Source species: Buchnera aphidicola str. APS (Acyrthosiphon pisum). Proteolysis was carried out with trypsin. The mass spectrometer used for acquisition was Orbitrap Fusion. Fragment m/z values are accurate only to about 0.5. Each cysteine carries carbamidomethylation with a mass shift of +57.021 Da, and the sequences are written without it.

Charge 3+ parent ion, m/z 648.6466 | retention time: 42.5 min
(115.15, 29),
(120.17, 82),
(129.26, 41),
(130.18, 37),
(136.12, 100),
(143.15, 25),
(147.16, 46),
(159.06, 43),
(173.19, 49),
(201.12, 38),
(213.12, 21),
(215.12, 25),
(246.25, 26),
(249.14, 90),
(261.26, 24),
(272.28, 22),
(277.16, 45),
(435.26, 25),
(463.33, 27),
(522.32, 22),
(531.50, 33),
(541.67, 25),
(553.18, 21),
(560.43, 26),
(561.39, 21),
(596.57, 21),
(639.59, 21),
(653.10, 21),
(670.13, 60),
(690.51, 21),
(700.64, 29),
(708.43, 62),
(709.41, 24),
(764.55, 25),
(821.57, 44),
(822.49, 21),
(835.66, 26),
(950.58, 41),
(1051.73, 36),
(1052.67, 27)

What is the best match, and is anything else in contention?
AAEEGYSNATEIADYLVK (prob. 0.99)

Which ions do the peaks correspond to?
a2 = 115.15, imm(Y) = 136.12, b2 = 143.15, y1 = 147.16, y2 = 246.25, b3 = 272.28, y4 = 522.32, y6 = 708.43, y6 isotope = 709.41, y7 = 821.57, y7 isotope = 822.49, y8 = 950.58, y9 = 1051.73, y9 isotope = 1052.67

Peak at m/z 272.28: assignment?
Peak m/z 272.28 -> b3: the first 3 residues (AAE), charge 1+.

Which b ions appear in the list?
b2 and b3.

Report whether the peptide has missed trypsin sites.
None were missed.